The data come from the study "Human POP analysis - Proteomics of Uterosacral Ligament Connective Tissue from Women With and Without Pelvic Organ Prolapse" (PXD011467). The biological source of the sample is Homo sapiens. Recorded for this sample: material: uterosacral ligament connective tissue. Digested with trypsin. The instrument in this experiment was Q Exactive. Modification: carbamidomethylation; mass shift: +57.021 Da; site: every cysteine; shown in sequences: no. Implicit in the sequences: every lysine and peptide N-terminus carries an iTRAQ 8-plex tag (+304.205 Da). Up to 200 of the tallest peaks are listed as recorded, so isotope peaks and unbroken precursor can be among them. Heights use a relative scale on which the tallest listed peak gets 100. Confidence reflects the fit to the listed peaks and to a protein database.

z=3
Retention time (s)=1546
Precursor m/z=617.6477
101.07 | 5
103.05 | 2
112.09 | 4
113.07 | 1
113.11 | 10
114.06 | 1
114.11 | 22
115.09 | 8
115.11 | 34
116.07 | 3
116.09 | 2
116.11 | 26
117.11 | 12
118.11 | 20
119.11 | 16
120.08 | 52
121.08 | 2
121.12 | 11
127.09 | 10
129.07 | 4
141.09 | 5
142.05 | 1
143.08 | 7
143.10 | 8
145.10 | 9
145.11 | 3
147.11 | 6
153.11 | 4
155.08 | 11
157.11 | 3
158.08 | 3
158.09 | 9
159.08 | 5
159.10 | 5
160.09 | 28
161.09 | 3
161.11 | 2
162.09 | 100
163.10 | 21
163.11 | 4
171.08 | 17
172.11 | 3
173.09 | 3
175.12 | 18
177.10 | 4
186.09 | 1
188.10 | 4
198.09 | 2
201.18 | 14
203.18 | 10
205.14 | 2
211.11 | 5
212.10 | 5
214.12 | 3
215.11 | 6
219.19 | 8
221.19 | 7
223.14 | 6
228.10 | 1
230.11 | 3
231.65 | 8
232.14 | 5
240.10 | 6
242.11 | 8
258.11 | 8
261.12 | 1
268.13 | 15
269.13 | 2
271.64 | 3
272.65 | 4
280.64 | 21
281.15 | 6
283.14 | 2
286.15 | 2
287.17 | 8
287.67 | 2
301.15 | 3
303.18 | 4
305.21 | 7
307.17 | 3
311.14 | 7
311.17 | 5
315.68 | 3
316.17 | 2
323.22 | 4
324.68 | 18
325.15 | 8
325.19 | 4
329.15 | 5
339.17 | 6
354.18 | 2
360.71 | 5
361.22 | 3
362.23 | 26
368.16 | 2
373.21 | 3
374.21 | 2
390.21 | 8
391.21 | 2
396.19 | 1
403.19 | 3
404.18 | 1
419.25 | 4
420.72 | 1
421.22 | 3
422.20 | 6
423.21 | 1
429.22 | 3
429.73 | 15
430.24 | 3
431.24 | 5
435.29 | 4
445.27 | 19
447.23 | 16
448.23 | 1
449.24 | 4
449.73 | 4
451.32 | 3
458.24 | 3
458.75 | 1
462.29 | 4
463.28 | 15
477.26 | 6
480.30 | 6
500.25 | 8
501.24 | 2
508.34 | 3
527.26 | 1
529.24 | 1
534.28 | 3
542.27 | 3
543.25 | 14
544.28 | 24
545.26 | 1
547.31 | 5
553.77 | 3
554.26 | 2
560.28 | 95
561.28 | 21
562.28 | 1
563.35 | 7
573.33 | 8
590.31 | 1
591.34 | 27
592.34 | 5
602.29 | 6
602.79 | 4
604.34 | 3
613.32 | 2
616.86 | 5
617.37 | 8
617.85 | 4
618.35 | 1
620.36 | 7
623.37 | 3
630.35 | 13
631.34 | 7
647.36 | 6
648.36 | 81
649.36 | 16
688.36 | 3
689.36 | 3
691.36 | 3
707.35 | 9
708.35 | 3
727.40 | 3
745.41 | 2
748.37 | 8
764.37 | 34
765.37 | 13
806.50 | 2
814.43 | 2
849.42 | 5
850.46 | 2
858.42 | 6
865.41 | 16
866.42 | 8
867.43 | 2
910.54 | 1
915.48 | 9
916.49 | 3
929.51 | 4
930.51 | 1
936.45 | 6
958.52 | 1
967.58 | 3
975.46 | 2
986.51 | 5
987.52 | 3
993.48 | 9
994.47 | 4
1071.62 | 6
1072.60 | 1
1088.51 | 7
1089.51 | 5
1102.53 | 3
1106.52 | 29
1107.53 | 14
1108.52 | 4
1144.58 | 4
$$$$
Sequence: GTQGPP[Oxidation]GATGFP[Oxidation]GSAGR, 75%; else other, 25%
Peak annotations: 560.28 y6 | 648.36 b4 | 115.11 reporter | 764.37 y8 | 1106.52 y12 | 591.34 b3 | 362.23 b1 | 116.11 reporter | 114.11 reporter | 561.28 y6 isotope | 280.64 y6(2+) | 118.11 reporter | 445.27 b2-H2O | 175.12 y1 | 171.08 internal-P[Oxidation]G | 649.36 b4 isotope | 865.41 y9 | 119.11 reporter | 447.23 y5 | 463.28 b2 | 268.13 internal-GPP[Oxidation] | 1107.53 y12 isotope | 543.25 y6-NH3 | 630.35 b4-H2O | 765.37 y8 isotope | 117.11 reporter | 121.12 reporter | 155.08 internal-GP | 113.11 reporter | 127.09 internal-GP-CO | 707.35 y7 | 993.48 y11 | 915.48 b7 | 158.09 y1-NH3 | 325.15 internal-GPP[Oxidation]G | 866.42 y9 isotope | 390.21 y4 | 258.11 internal-P[Oxidation]GS | 573.33 b3-H2O | 242.11 internal-P[Oxidation]GA | 631.34 b4-NH3 | 143.08 internal-P[Oxidation]G-CO | 1088.51 y12-H2O | 563.35 a3 | 620.36 a4 | 602.29 y13(2+) | 339.17 internal-PP[Oxidation]GA | 215.11 y2-NH3 | 936.45 y10 | 281.15 y6(2+) isotope | 240.10 internal-P[Oxidation]GS-H2O | 212.10 internal-TQ-H2O | 232.14 y2 | 101.07 Q immonium | 211.11 internal-PP[Oxidation] | 592.34 b3 isotope | 329.15 internal-P[Oxidation]GSA | 1089.51 y12-H2O isotope | 159.08 internal-TG | 986.51 b8 | 994.47 y11 isotope | 602.79 y13(2+) isotope | 1108.52 y12 2nd isotope | 129.07 internal-GA | 303.18 y3 | 112.09 R-NH3 immonium | 435.29 a2 | 1144.58 b10 | 727.40 b5-H2O | 230.11 internal-TQ | 173.09 internal-AT | 987.52 b8 isotope | 542.27 y6-H2O | 429.22 y5-H2O | 271.64 y6-H2O(2+) | 553.77 y12(2+) | 157.11 y1-H2O | 708.35 y7 isotope | 286.15 y3-NH3 | 283.14 internal-QGP | 867.43 y9 2nd isotope | 354.18 y7(2+) | 745.41 b5 | 391.21 y4 isotope | 975.46 y11-H2O | 396.19 internal-QGPP[Oxidation] | 448.23 y5 isotope | 958.52 a8 | 562.28 y6 2nd isotope | 261.12 internal-FP[Oxidation] | 186.09 internal-QG | 545.26 y12-NH3(2+)